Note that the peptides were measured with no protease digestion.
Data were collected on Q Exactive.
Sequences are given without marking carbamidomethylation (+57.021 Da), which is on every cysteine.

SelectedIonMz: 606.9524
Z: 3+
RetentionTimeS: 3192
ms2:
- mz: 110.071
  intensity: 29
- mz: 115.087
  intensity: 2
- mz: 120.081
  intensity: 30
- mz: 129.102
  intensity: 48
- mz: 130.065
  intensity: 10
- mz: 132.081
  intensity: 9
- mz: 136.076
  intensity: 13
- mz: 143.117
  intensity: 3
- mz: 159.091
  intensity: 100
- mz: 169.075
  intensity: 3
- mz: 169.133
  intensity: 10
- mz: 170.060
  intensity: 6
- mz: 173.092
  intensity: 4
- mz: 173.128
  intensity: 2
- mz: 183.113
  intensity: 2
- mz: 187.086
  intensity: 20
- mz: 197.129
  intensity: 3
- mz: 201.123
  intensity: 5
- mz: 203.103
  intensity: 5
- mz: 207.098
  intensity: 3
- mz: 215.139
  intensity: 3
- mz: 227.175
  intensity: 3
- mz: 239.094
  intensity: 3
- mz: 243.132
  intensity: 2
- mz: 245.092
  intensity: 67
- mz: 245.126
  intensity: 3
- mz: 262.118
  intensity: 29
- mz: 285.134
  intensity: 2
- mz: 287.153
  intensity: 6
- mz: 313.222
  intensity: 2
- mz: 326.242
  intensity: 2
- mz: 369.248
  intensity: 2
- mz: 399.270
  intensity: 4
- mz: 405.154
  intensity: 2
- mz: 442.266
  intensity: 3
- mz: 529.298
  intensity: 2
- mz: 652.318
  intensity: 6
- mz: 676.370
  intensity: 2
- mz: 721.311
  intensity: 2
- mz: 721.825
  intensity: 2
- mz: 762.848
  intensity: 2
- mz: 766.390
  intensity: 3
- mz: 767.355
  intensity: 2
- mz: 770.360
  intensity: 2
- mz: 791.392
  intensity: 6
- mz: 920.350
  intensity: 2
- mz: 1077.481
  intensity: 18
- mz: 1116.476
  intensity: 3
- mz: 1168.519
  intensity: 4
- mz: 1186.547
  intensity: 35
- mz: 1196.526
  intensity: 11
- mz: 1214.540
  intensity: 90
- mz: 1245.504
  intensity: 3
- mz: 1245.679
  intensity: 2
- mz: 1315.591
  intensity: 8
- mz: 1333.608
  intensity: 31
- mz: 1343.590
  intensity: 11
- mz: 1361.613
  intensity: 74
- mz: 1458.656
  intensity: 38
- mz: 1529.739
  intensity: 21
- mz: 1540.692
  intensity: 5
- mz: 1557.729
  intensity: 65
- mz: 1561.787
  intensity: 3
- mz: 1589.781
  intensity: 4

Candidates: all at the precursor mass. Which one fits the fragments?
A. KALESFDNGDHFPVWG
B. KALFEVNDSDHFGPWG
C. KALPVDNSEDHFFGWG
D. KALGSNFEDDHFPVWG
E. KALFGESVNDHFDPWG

The answer is KALESFDNGDHFPVWG, option A.

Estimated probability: 99%
Explained peaks: 110.071 is H immonium, 120.081 is F immonium, 159.091 is W immonium, 169.133 is internal PV-28, 183.113 is b2-17, 197.129 is internal PV, 215.139 is internal LE-28, 243.132 is internal LE, 245.126 is internal FP, 262.118 is y2, 285.134 is internal HF, 313.222 is b3, 442.266 is b4, 529.298 is b5, 676.370 is b6, 770.360 is b14-18^2, 791.392 is b7, 1077.481 is b10, 1186.547 is a11, 1196.526 is b11-18, 1214.540 is b11, 1333.608 is a12, 1343.590 is b12-18, 1361.613 is b12, 1458.656 is b13, 1529.739 is a14, 1540.692 is b14-17, 1557.729 is b14